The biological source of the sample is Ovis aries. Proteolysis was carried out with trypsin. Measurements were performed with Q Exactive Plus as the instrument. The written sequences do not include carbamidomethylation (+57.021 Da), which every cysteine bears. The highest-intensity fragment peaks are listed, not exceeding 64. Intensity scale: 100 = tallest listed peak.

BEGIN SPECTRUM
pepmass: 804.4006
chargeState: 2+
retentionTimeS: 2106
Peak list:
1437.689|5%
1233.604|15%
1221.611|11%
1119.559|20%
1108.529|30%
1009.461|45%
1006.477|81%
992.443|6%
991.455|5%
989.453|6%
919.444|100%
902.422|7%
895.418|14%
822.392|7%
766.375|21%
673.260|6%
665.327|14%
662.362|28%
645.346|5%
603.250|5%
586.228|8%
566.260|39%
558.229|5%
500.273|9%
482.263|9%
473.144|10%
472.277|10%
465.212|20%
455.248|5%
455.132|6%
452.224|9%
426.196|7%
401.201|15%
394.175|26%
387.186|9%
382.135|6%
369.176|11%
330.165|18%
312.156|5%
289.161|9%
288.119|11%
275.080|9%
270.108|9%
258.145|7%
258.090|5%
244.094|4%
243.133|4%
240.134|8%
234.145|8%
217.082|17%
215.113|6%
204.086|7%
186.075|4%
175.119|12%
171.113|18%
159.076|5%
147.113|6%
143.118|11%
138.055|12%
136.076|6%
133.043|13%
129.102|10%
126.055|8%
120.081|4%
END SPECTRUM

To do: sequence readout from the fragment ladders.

A precursor at m/z 804.4006 with charge 2+ means a neutral mass of 1606.787 Da.

y series, C-terminal residue first, counted from water plus a proton (19.018):
y1 147.113: +128.095 = K
y2 234.145: +87.032 = S
y3 394.175: +160.030 = C(+57.02)
y4 465.212: +71.037 = A
y5 566.260: +101.048 = T
y6 665.327: +99.067 = V
y7 766.375: +101.048 = T
y8 895.418: +129.043 = E
y9 1009.461: +114.043 = N
y10 1108.529: +99.068 = V
y11 1221.611: +113.082 = L/I
y13 1437.689: +216.078 = possibly D + T, or E + S
Beyond the last y ion, up to the whole peptide (MH+): 170.10 = possibly A + V, or G + L/I

Reading the b ions from the N-terminus, with a proton (1.007) as the start:
b2 171.113: +170.106 = possibly A + V, or G + L/I
b3 258.145: +87.032 = S
b4 387.186: +129.041 = E
b5 500.273: +113.087 = L/I

These steps get as far as <170.106>SELVNETVTACSK, leaving the gaps open. Read L as L or I.

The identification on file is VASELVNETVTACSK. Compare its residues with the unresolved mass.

170.106 Da is VA, whose residues add up to 170.106.
Total: 1606.787 Da calculated, 1606.787 Da from the precursor.

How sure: 0.99
Peak identities: {"y(1)-H2O": 129.102, "immonium C(cam)": 133.043, "a(2)": 143.118, "y(1)": 147.113, "b(2)": 171.113, "y(2)": 234.145, "b(3)-H2O": 240.134, "b(3)": 258.145, "int. ASE-H2O": 270.108, "int. ASE": 288.119, "int. SEL-H2O": 312.156, "int. SEL": 330.165, "b(4)-H2O": 369.176, "b(4)": 387.186, "y(3)": 394.175, "int. ASEL": 401.201, "y(4)": 465.212, "a(5)": 472.277, "b(5)-H2O": 482.263, "b(5)": 500.273, "y(5)": 566.260, "y(6)": 665.327, "y(7)": 766.375, "y(8)": 895.418, "y(9)-H2O": 991.455, "y(9)-NH3": 992.443, "y(9)": 1009.461, "y(10)": 1108.529, "y(11)": 1221.611, "y(13)": 1437.689}
Probably mixed in: GGTCNLSPCPLYNR, charge 2, m/z 804.87; its peaks: y(1) 175.119, y(2) 289.161, y(3) 452.224, y(5) 662.362, y(6) 822.392, y(7) 919.444, y(8) 1006.477, y(9) 1119.559, y(10) 1233.604